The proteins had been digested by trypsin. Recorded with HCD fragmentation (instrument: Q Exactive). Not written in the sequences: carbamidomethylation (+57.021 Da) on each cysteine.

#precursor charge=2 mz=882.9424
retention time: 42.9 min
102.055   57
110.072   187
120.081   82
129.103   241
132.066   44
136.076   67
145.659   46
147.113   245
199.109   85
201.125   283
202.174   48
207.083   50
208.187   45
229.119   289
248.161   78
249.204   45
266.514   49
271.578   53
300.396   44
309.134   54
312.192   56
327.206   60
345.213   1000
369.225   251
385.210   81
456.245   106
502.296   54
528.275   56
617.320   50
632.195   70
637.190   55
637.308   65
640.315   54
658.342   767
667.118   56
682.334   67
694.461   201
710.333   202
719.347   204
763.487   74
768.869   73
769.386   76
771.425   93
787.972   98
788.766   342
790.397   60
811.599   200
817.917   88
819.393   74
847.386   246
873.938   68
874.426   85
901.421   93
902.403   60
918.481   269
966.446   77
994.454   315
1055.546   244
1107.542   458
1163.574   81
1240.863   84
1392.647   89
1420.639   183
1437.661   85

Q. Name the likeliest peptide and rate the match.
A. DLVGMGHHFLPSEPTK 0.99

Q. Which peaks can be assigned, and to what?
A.
  102.055 immonium E
  110.072 immonium H
  120.081 immonium F
  129.103 y(1)-18
  147.113 y(1)
  199.109 internal PT
  201.125 a(2)
  229.119 b(2)
  248.161 y(2)
  327.206 y(3)-18
  345.213 y(3)
  385.210 b(4)
  456.245 y(4)-18
  528.275 y(9)^2
  637.308 b(12)-18^2
  658.342 y(6)
  682.334 y(12)-17^2
  710.333 b(7)
  719.347 y(13)^2
  771.425 y(7)
  819.393 a(8)
  847.386 b(8)
  873.938 parent-18^2
  874.426 parent-17^2
  918.481 y(8)
  994.454 b(9)
  1055.546 y(9)
  1107.542 b(10)

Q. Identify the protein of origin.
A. Polyhomeotic-like protein 2 (PHC2, Q8IXK0), residues 778 to 793.